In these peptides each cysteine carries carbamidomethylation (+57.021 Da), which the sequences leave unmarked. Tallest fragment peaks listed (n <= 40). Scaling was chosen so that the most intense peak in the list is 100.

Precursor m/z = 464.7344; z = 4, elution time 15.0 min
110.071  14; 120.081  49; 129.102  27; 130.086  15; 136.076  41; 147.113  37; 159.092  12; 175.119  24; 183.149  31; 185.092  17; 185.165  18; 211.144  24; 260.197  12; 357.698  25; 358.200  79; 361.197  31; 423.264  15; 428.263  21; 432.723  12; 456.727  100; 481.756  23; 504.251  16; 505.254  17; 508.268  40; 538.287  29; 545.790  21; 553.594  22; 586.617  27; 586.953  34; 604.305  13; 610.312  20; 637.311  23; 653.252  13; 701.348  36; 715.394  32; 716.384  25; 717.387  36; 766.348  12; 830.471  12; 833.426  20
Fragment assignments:
175.119	y1
361.197	y2
508.268	y3
637.311	y4
766.348	y5
481.756	b8^2
545.790	b9^2
610.312	b10^2
830.471	b7-NH3
110.071	imm(H)
120.081	imm(F)
159.092	imm(W)
Suggested sequence: KHQSLRPDQEEFWR
Posterior probability: 0.90
Alternatives: n/a
Elemental formula: C82H122N26O24 | Mass error: -2.2 ppm | Matched intensity: 26% | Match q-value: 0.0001 | Stretches of unproven order: K1-D8

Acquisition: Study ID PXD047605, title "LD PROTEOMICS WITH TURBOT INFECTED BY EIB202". The biological material was derived from Scophthalmus maximus. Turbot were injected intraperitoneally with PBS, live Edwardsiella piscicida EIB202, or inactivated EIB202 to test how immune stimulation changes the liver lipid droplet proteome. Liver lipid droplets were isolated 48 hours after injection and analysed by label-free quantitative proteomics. The sample: material: liver lipid droplets; time: 48 hours post-injection; treatment: PBS injection (control). enzyme=trypsin. Fragmentation was carried out by HCD, with Q Exactive HF as the instrument.